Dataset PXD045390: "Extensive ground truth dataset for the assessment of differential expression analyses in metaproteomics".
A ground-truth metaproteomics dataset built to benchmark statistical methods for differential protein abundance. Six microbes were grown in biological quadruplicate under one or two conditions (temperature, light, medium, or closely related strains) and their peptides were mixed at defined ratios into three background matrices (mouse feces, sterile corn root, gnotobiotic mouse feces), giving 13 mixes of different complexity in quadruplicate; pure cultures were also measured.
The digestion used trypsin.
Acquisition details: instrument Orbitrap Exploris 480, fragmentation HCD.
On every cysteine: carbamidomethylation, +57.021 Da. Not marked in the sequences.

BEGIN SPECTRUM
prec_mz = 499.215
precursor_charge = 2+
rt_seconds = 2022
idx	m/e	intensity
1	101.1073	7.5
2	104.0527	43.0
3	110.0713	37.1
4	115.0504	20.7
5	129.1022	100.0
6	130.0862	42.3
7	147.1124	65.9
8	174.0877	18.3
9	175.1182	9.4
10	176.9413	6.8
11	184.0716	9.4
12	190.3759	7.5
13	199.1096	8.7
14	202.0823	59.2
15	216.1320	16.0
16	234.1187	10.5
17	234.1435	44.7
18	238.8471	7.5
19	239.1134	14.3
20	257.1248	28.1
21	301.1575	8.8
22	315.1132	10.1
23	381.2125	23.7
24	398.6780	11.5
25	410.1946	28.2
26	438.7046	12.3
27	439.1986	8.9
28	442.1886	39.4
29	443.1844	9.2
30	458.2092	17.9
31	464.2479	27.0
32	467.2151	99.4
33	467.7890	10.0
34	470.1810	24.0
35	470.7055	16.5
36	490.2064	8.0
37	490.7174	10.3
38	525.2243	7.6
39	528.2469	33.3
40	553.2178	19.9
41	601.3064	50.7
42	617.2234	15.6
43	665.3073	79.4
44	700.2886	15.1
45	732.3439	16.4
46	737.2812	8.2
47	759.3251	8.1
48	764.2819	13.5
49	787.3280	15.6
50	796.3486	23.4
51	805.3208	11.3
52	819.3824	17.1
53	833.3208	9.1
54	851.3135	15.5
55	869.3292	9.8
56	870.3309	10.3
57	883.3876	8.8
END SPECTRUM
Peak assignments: y1+ +K 147.1124, y2+ +S 234.1435, y3+ +F 381.2125, y4+ +M[+15.9949] 528.2469, y5+ +H 665.3073, y6+ +M 796.3486, y6++ 398.6780, y7+ +S 883.3876, y7++ 442.1886, y8++ +G 470.7055, b2+ +GG 115.0504, b3+ +S 202.0823, b5+ +MH 470.1810, b6+ +M[+15.9949] 617.2234, b7+ +F 764.2819, b8+ +S 851.3135, y1-H2O+ 129.1022, y1-NH3+ 130.0862, y2-H2O+ 216.1320, y4-CH4SO+ 464.2479, y5-CH4SO+ 601.3064, y6-CH4SO+ 732.3439, y7-CH4SO+ 819.3824, y7-CH4SO++ 410.1946, y8-CH4SO++ 438.7046, b3-H2O+ 184.0716, b4-H2O+ 315.1132, b6-CH4SO+ 553.2178, b7-CH4SO+ 700.2886, a3+ 174.0877, p-CH4SO++ 467.2151, p-H2O++ 490.2064, imm K 101.1073, imm M 104.0527, imm H 110.0713
First choice: GGSMHM[+15.9949]FSK (99%)
Modifications: oxidation on M6
Molecular formula: C41H64N12O13S2
Bonds covered: 8 of 8
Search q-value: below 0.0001
Stretches of unproven order: none